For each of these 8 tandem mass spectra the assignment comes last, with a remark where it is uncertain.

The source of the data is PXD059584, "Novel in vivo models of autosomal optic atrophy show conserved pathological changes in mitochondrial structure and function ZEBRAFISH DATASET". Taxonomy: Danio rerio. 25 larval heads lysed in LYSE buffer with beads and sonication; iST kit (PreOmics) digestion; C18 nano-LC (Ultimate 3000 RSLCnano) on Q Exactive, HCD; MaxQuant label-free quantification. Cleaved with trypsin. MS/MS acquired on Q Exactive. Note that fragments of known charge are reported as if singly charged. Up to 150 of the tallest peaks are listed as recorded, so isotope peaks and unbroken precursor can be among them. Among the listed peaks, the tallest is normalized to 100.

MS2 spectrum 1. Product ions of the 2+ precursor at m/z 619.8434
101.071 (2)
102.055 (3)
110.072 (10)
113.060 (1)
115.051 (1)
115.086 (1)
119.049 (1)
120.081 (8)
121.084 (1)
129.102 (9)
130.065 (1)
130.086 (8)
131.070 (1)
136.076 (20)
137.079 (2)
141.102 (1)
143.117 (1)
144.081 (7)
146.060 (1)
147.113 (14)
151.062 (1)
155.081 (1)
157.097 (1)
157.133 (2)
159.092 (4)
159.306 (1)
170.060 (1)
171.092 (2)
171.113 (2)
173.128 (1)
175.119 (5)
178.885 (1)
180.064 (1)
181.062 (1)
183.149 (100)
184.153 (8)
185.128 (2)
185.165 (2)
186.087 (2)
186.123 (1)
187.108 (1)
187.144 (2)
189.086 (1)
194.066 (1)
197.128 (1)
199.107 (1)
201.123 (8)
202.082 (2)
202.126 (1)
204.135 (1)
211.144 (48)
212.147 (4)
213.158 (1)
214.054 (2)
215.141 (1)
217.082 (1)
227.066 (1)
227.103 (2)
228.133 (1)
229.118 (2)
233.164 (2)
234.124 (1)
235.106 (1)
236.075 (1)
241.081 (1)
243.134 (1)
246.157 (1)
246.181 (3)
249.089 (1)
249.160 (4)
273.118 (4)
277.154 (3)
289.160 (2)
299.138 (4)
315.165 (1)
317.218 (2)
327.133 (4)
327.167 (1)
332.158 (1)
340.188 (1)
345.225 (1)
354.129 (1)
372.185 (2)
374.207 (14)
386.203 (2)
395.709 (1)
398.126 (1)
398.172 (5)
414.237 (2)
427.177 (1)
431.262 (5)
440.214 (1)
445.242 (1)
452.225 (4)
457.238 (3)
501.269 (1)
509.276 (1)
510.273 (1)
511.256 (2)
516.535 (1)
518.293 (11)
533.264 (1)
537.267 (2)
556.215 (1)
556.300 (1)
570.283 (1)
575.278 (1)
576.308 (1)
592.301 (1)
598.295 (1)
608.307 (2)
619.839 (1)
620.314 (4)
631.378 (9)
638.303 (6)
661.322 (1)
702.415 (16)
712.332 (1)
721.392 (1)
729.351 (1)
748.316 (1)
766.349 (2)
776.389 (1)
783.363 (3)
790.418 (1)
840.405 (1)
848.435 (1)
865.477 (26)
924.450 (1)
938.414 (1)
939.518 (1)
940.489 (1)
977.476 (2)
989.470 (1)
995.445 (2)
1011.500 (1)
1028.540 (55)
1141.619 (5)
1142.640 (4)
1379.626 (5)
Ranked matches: no peptide assigned
Measured neutral mass: 1237.672 Da

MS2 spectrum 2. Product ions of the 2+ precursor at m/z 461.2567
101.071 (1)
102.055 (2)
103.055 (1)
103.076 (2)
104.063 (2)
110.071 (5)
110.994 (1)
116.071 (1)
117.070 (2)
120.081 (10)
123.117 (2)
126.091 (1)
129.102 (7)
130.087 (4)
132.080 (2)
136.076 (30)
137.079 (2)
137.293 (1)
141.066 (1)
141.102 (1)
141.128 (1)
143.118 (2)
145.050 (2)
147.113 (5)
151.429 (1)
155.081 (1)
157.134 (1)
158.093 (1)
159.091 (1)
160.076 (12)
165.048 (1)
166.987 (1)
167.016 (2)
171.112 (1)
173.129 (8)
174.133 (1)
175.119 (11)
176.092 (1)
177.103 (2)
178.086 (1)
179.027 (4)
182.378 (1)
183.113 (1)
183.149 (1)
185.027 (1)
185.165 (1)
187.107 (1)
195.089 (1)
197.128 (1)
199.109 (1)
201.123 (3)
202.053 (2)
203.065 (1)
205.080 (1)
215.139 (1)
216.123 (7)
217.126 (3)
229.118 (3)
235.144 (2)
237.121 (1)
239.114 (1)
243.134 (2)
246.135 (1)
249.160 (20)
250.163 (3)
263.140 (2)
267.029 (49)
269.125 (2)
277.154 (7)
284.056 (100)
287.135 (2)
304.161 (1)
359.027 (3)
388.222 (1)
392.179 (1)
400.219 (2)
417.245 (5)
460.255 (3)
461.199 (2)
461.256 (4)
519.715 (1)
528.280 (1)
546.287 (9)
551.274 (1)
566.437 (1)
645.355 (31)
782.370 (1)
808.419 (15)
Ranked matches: {"IYVEIER": "98%"}
Chemical formula: C42H68N10O13
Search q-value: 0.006
Measured neutral mass: 920.499 Da
Ions assigned:
175.119 y1
304.161 y2
417.245 y3
546.287 y4
645.355 y5
808.419 y6
277.154 b2
158.093 y1-NH3
287.135 y2-NH3
400.219 y3-NH3
528.280 y4-H2O
249.160 a2
461.256 parent(2+)
392.179 int. YVE
102.055 Imm-E
136.076 Imm-Y
137.079 Imm-Y M+1
250.163 a2 M+1

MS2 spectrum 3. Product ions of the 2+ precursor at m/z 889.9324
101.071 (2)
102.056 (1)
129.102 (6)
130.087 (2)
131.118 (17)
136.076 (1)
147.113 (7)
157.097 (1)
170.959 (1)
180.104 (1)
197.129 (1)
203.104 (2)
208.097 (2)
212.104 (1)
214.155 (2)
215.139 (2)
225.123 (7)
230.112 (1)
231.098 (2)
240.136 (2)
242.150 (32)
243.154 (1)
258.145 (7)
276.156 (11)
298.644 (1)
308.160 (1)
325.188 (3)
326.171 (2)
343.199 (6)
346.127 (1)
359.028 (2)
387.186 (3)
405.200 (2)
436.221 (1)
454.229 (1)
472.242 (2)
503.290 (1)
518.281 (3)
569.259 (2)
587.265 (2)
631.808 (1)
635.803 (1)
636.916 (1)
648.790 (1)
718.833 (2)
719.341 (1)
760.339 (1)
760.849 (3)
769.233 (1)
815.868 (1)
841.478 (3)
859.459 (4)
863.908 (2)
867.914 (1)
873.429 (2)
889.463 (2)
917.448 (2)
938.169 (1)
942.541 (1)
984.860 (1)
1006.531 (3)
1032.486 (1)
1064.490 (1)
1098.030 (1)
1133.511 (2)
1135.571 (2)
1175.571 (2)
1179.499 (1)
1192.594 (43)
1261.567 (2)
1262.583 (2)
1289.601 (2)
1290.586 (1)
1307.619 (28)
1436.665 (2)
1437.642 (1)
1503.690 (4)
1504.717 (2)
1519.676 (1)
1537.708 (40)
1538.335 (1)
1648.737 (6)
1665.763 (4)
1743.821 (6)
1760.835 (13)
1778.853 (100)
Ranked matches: unassigned
Measured neutral mass: 1777.850 Da

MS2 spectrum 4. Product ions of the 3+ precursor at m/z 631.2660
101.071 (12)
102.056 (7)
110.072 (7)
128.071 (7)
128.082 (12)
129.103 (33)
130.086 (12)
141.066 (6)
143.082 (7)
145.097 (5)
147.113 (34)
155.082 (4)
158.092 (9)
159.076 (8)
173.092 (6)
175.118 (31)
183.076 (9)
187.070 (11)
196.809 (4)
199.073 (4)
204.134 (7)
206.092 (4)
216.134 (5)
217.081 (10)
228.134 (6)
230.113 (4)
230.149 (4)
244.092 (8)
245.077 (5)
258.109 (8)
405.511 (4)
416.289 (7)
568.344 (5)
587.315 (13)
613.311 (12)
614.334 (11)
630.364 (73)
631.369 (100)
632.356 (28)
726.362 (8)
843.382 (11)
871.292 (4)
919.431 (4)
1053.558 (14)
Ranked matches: unknown
Measured neutral mass: 1890.776 Da

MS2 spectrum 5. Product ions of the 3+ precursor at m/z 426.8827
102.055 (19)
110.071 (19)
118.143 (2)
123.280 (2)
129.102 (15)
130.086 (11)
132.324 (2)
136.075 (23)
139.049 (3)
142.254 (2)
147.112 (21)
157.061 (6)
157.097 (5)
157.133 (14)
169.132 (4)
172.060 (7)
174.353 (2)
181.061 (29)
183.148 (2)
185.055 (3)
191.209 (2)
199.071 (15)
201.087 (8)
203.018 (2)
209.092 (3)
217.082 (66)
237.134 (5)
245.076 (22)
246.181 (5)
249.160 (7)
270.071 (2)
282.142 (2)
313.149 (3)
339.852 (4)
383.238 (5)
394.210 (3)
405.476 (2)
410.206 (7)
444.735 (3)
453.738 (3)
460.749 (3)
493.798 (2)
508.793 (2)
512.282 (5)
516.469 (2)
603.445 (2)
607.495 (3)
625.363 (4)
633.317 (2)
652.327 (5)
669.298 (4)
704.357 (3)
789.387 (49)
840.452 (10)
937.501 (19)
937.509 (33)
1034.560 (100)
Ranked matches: no reliable match
Measured neutral mass: 1277.626 Da

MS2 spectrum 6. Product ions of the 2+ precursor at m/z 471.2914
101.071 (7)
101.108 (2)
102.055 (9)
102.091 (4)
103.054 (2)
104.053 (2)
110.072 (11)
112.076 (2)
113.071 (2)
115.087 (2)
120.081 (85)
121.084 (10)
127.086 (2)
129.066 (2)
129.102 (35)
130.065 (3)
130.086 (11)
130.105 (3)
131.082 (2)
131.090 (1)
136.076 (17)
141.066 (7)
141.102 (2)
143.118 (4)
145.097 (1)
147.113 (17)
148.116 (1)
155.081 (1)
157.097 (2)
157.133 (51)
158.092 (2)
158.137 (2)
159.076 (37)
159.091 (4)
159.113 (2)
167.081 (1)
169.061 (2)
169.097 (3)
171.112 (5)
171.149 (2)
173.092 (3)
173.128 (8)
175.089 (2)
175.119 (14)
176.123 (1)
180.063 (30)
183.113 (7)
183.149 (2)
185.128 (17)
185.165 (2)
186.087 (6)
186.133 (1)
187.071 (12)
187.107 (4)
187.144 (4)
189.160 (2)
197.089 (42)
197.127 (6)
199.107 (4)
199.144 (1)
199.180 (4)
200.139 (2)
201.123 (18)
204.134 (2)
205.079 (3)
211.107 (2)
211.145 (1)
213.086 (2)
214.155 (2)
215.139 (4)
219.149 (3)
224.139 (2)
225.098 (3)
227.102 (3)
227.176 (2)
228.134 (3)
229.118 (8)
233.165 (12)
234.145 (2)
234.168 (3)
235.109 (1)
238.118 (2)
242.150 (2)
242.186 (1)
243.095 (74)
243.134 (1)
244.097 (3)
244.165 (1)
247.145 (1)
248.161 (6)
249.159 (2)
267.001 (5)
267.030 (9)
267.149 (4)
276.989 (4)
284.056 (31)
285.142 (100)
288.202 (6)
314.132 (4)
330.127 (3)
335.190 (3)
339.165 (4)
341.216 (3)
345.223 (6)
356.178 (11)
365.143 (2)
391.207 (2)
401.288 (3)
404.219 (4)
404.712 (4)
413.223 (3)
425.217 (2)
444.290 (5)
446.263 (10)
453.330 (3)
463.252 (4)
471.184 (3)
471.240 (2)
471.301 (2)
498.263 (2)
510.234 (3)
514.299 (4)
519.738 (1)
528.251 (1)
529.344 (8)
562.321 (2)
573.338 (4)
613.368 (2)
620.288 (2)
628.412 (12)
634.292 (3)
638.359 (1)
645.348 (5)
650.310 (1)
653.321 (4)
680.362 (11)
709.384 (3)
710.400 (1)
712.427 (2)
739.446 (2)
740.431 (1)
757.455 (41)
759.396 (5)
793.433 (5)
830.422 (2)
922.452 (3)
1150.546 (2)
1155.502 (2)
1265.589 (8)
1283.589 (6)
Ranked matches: {"AIEVQLLR": "95%"}
Chemical formula: C42H76N12O12
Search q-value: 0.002
Measured neutral mass: 940.568 Da
Ions assigned:
175.119 y1
288.202 y2
401.288 y3
529.344 y4
628.412 y5
757.455 y6
185.128 b2
158.092 y1-NH3
739.446 y6-H2O
740.431 y6-NH3
157.133 a2
101.071 Imm-Q
102.055 Imm-E
158.137 a2 M+1
176.123 y1 M+1
186.133 b2 M+1

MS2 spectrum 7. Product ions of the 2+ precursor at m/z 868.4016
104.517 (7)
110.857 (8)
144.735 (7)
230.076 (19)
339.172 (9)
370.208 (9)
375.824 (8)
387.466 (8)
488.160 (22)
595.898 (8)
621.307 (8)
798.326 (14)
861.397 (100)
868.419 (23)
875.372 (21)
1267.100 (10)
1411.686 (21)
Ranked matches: {"NDKVRM[Oxidation]DSAGPDQMR": "30%"}
Measured neutral mass: 1734.789 Da
Ions assigned:
861.397 y8
230.076 b2

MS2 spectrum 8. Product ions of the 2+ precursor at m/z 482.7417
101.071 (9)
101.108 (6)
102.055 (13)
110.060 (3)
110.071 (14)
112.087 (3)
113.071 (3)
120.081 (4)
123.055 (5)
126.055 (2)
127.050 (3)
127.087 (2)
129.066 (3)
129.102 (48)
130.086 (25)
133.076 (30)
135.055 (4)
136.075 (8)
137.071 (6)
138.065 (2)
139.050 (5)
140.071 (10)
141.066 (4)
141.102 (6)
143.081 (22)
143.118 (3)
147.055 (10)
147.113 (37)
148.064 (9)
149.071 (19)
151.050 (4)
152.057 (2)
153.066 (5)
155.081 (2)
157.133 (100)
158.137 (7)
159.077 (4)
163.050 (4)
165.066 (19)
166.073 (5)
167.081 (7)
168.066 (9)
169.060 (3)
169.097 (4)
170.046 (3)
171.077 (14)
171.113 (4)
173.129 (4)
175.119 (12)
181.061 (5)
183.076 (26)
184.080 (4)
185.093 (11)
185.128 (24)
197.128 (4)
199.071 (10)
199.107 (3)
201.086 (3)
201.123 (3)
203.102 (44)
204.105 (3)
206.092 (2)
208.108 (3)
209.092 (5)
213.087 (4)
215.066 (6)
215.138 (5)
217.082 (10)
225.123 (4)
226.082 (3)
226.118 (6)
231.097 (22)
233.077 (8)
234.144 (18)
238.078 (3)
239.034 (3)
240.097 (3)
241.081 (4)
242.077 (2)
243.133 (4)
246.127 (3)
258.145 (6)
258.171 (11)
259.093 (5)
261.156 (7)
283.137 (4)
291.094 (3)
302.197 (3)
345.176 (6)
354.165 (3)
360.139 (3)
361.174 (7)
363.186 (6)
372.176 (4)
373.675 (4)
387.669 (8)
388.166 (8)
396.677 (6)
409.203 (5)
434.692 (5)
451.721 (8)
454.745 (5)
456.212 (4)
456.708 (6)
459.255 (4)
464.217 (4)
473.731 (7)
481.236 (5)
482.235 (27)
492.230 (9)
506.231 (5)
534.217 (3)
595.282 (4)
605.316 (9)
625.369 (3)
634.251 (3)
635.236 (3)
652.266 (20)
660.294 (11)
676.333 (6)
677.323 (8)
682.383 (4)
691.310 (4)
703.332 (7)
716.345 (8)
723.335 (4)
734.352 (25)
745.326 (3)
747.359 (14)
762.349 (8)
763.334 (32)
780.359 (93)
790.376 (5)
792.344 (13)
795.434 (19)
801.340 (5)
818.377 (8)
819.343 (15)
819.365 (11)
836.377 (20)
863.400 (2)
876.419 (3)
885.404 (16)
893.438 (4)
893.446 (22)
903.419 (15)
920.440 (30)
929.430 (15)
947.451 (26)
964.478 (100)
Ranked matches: no confident match
Measured neutral mass: 963.469 Da